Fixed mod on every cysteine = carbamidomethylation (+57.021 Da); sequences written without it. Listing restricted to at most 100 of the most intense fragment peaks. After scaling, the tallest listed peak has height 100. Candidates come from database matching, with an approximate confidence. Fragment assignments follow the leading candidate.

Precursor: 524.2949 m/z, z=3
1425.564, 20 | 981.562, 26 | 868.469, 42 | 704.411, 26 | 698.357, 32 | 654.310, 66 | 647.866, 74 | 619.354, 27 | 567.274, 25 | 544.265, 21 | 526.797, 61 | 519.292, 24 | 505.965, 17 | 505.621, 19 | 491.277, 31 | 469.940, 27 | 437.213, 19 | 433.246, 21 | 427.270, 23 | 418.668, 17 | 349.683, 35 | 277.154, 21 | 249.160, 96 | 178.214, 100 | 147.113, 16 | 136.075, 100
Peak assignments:
  147.113 y1
  433.246 y4
  698.357 y6
  349.683 y6^2
  868.469 y8
  981.562 y9
  491.277 y9^2
  526.797 y10^2
  647.866 y11^2
  704.411 y12^2
  469.940 y12^3
  277.154 b2
  519.292 b3
  544.265 y5-NH3
  249.160 a2
  136.075 immonium Y
Sequence: YLK[GG]ALGIHQTGQK, confident
Calculated monoisotopic mass: 1569.8627 Da | Species: Homo sapiens | Observed mass: 1569.863 Da

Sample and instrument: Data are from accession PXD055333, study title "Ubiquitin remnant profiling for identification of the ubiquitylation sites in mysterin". Taxonomy: Homo sapiens. Sample details: strain: HEK293T; material: cells; extract: K-ε-GG ubiquitin remnant peptide enrichment. Protein cleavage by trypsin. Instrument used: Orbitrap Fusion Lumos. Fragmentation used: HCD.